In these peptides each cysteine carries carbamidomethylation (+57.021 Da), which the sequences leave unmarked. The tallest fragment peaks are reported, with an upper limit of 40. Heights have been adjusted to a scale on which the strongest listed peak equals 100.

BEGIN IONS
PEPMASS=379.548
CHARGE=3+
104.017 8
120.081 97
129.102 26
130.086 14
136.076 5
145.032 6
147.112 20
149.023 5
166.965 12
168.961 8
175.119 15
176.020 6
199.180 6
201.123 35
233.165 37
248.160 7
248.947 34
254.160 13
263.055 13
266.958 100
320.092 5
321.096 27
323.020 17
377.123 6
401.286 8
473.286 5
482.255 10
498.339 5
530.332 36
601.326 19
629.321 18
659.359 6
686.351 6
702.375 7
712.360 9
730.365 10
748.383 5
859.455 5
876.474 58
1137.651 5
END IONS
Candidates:
#1 FLPRPMFTK (0.90)
Calculated mass: 1135.6212 Da; Share of listed intensity explained: 41%; Backbone bonds with an ion: 3 of 8; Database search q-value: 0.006; Protein match: Glutathione S-transferase Mu 7 (Gstm7, Q80W21); Position in protein: 203-211; Organism: Mus musculus; Precursor neutral mass: 1135.622 Da
Interpreted peaks: 147.112 is y(1), 248.160 is y(2), 876.474 is y(7), 129.102 is y(1)-H2O, 130.086 is y(1)-NH3, 859.455 is y(7)-NH3, 233.165 is a(2), 482.255 is int PRPM, 629.321 is int PRPMF, 730.365 is int PRPMFT, 120.081 is imm F

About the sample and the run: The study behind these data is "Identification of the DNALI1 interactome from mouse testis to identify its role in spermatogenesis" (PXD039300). Sample: Mus musculus. Experimental condition: material: testis; genotype: Dnali1 knockout; treatment: anti-DNALI1 immunoprecipitation; extract: anti-DNALI1 immunoprecipitate; method: Orbitrap Fusion HCD DDA. Protease for the digest: trypsin. Charge deconvolution was applied to those fragments whose charge was readable.